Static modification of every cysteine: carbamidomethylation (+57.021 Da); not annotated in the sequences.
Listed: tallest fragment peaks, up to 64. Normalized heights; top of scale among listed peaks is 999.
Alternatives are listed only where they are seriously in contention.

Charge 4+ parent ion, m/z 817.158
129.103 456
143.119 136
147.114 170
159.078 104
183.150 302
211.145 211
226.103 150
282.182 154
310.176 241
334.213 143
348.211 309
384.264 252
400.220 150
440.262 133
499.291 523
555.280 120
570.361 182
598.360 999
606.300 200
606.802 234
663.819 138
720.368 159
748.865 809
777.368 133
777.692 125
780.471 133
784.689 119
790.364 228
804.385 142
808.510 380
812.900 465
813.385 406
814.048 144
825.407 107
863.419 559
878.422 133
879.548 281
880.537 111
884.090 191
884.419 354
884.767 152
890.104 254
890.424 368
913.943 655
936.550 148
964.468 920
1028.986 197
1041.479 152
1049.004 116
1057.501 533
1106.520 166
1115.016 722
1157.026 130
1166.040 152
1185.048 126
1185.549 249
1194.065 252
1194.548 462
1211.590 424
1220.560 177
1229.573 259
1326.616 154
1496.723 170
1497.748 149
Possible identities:
- VDKGVVPLAGTDGETTTQGLDGLSERCAQYK - 0.99
Chemical formula: C137H225N39O51S | Monoisotopic mass: 3264.5932 Da | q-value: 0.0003 | Stretches of unproven order: V1-G4, G19-L20, G22-L23, S24-E25, R26-Q29
Marked peaks: y1-H2O (129.103), y1 (147.114), int. GT (159.078), int. PL-CO (183.150), int. PL (211.145), int. PLA (282.182), y2 (310.176), b7^2 (348.211), int. KGVV (384.264), b4 (400.220), b5 (499.291), int. PLAGTD (555.280), a6 (570.361), b6 (598.360), y10^2 (606.300), y10^2+i (606.802), y11^2 (663.819), b15^2 (720.368), y13^2 (748.865), y21^3 (777.368), y14-NH3^2 (804.385), b8 (808.510), y14^2 (812.900), y6 (825.407), y15^2 (863.419), b9 (879.548), y25^3 (890.104), y16^2 (913.943), b10 (936.550), y17^2 (964.468), y18^2 (1028.986), y8 (1041.479), y19-NH3^2 (1049.004), y19^2 (1057.501), y20-NH3^2 (1106.520), y20^2 (1115.016), y21-NH3^2 (1157.026), y22-H2O^2 (1185.048), y22-NH3^2 (1185.549), y22^2 (1194.065), y10-NH3 (1194.548), y10 (1211.590), y23-H2O^2 (1220.560), y23^2 (1229.573), y11 (1326.616), y13 (1496.723)

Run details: The study's record names Anolis carolinensis and Pogona vitticeps. Sample details: material: back skin. Proteins were digested with trypsin. Which instrument and fragmentation? Orbitrap Exploris 480 and HCD.